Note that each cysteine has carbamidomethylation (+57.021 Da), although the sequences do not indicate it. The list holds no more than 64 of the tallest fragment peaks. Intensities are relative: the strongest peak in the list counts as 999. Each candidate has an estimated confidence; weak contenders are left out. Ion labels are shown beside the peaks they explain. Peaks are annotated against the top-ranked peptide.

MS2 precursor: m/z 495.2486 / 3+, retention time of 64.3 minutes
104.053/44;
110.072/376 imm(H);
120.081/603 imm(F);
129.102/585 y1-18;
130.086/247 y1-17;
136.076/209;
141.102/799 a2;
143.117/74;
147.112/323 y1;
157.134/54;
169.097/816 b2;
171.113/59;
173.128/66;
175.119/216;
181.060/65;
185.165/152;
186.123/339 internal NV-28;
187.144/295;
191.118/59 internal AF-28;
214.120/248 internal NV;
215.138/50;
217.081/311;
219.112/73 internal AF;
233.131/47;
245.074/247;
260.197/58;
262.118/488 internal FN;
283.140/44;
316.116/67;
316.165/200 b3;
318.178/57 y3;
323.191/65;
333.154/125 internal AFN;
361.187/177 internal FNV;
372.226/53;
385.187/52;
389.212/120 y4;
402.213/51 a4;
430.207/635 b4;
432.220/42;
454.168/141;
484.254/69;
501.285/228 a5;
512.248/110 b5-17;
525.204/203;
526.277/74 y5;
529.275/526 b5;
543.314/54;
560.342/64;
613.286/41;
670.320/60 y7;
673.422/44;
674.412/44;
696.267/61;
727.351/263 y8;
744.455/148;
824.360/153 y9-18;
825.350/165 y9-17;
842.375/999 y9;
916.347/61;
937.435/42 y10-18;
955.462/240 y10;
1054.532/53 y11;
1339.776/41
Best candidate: PAFNVIN[Deamidated]GGSHAGNK
Reliability: 0.99
Chemical formula: C64H98N20O21
Theoretical neutral mass: 1482.7215 Da
Mass error: +1.6 ppm
Intensity explained: 74%
Measured neutral mass: 1482.724 Da
Order not fixed by the main ion series: P1-A2, G9-S10, G13-N14

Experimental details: The sample under study is from Homo sapiens. Conditions of this sample: material: cell line; strain: OVSAHO. Method used for fragmentation: HCD.